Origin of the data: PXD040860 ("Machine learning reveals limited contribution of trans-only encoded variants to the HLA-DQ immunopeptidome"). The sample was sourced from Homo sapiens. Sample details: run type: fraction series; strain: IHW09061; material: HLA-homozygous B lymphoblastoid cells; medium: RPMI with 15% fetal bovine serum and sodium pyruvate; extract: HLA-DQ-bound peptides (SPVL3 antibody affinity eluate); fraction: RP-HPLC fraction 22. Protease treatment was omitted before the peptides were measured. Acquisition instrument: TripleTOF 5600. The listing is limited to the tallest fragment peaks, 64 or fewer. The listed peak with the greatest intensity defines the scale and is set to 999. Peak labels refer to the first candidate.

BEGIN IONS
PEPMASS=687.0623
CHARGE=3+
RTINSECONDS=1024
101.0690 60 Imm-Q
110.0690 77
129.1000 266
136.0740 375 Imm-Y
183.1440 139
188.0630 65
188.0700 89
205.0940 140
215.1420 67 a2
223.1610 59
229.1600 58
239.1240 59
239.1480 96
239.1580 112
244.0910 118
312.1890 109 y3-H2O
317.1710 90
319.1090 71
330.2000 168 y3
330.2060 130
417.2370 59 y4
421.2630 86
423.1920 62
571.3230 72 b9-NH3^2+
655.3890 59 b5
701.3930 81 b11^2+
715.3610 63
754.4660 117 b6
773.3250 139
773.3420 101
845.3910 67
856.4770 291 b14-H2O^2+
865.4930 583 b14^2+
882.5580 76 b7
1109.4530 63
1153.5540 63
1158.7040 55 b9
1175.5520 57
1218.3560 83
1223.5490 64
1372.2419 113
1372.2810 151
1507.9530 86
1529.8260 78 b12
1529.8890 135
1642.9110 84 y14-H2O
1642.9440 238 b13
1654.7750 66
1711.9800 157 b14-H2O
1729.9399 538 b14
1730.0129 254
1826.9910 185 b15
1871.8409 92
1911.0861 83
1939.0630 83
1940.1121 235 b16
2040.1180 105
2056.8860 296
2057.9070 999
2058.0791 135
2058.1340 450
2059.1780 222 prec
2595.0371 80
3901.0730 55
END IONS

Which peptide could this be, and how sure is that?
ELRQKVKYLQDQLSPLT (0.99)

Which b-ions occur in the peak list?
b5, b6, b7, b9, b11, b12, b13, b14, b15 and b16.

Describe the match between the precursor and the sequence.
The theoretical value, m/z 687.0564, yields a relative error of +8.6 ppm.

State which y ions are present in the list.
y3 and y4.